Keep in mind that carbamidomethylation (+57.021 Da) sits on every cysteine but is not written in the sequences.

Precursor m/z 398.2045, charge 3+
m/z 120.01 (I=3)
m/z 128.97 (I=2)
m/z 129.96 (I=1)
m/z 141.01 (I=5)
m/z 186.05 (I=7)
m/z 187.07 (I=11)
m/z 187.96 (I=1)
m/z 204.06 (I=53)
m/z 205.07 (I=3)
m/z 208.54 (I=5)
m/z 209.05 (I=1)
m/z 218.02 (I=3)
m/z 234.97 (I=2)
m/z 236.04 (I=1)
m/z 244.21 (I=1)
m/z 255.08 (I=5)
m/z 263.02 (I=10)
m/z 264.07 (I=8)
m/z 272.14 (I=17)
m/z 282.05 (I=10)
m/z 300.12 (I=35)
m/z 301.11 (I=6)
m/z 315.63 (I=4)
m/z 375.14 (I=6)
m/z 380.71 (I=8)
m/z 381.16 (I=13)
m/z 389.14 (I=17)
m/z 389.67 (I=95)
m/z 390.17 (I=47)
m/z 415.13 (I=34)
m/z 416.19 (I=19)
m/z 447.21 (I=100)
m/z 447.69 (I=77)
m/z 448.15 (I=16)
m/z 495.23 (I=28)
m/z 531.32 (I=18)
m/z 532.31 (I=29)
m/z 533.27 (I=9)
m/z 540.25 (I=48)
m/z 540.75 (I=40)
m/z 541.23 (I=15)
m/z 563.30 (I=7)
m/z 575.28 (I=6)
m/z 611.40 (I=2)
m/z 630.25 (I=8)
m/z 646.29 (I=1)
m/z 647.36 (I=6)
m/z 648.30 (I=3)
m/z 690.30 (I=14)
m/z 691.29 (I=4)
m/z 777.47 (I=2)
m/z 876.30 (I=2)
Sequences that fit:
  LWDSKFPDGK, very high, 99%
Molecular formula: C56H81N13O16
Intensity explained: 52%
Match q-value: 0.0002
Marked peaks: 120.01: Imm-F, 128.97: y1-18, 186.05: y2-18, 187.07: y2-17, 204.06: y2, 272.14: a2, 282.05: y5^2 or b2-18, 300.12: b2, 315.63: b5^2, 389.14: b6^2, 390.17: y7^2, 415.13: b3, 447.21: y8^2, 495.23: b8^2, 531.32: y9-18^2, 540.25: y9^2, 563.30: y5, 630.25: b5, 777.47: b6

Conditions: The sample was obtained from Acidithiobacillus caldus. The digesting enzyme was trypsin. What were the spectra measured on? LTQ Orbitrap Elite. Fragment tolerance: 0.5 m/z.